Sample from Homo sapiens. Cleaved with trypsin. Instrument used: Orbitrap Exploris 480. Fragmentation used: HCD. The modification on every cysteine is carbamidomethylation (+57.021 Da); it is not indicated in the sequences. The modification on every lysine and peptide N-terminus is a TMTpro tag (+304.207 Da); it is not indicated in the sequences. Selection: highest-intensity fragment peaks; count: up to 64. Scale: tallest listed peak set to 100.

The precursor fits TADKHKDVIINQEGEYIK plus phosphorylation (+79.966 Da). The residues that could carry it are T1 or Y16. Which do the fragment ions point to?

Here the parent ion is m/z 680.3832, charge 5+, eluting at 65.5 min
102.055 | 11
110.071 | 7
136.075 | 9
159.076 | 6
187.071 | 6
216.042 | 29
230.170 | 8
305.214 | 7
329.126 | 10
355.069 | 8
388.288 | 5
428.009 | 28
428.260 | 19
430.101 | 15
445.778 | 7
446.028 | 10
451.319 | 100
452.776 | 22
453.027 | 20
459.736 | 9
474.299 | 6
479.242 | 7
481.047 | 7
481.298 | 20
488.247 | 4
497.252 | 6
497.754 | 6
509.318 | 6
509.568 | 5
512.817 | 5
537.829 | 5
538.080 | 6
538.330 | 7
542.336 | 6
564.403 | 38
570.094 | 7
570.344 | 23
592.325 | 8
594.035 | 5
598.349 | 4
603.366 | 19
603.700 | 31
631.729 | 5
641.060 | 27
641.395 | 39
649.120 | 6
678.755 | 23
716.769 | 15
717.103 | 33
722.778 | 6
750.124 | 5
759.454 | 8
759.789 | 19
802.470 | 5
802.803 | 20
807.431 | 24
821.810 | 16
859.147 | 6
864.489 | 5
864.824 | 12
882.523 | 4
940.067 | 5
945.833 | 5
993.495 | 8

Site assignment: Y16 (TADKHKDVIINQEGEY(ph)IK). It is Y16, and not T1, that fits b9 3+ at 641.060, b10 3+ at 678.755 and y3 at 807.431.

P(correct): 0.99
Peak annotations:
* 451.319 = y1
* 641.395 = b9 3+ isotope
* 564.403 = y2
* 717.103 = b11 3+ isotope
* 603.700 = b8 3+ isotope
* 216.042 = immonium Y(ph)
* 641.060 = b9 3+
* 807.431 = y3
* 678.755 = b10 3+
* 570.344 = b7 3+
* 759.789 = b12 3+ isotope
* 603.366 = b8 3+
* 716.769 = b11 3+
* 430.101 = int GEY(ph)
* 864.824 = b15 3+ isotope
* 102.055 = immonium E
* 459.736 = y4-H2O 2+
* 136.075 = immonium Y
* 592.325 = b3
* 759.454 = b12 3+
* 993.495 = y5
* 110.071 = immonium H
* 305.214 = cleaved tag
* 497.754 = y5 2+ isotope
* 497.252 = y5 2+
* 802.470 = b13 3+
* 864.489 = b15 3+
* 512.817 = b4 2+
* 488.247 = y5-H2O 2+